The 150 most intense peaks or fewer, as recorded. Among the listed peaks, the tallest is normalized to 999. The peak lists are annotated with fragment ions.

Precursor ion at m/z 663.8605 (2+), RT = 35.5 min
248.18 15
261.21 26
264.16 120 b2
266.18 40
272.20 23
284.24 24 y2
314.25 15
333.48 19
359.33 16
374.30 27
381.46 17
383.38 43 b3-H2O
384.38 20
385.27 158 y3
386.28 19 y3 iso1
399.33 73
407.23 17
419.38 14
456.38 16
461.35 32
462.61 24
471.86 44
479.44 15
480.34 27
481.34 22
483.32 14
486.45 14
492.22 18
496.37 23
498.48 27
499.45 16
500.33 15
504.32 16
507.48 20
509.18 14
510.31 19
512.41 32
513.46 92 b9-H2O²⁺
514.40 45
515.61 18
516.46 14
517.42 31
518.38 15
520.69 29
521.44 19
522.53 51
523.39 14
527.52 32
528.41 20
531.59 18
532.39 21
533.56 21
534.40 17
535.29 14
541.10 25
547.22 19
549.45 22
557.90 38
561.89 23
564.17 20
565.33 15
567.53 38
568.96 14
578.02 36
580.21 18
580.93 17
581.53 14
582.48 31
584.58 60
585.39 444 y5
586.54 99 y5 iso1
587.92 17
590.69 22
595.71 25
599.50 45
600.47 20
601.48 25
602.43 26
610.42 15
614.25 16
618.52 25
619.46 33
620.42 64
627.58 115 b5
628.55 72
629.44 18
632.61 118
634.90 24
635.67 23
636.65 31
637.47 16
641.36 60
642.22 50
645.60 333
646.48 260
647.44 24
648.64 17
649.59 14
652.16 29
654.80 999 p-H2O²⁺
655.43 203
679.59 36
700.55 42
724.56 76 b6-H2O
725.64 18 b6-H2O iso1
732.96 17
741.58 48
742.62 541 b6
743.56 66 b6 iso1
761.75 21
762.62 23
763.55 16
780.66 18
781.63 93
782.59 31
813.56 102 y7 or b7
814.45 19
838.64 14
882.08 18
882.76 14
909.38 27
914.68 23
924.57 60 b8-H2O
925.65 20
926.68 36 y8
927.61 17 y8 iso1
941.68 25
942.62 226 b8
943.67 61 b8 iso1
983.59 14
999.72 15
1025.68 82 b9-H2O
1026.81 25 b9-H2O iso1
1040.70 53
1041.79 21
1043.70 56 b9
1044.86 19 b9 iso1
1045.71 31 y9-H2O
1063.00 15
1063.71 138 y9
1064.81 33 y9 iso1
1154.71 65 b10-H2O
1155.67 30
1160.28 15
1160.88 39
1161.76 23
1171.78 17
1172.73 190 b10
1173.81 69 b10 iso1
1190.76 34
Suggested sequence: R(+10)PHILDAETEK(+8)
How sure: 0.99
Calculated monoisotopic mass: 1325.7058 Da; Mass error: +0.5 ppm; Backbone bonds with an ion: 7 of 10; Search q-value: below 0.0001; From protein: Oligopeptidase F (NWMN_0870, A0A0H3KBV6); Protein's organism: Staphylococcus aureus; Residues whose order the peaks leave open: R1-P2, A7-E8

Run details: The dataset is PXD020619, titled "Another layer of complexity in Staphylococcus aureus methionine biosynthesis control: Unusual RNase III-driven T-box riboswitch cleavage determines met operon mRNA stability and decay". Sample from Staphylococcus aureus subsp. aureus str. Newman. Cleaved with trypsin. Dissociation method: CID. MS2 resolution: low (0.5 m/z tolerance).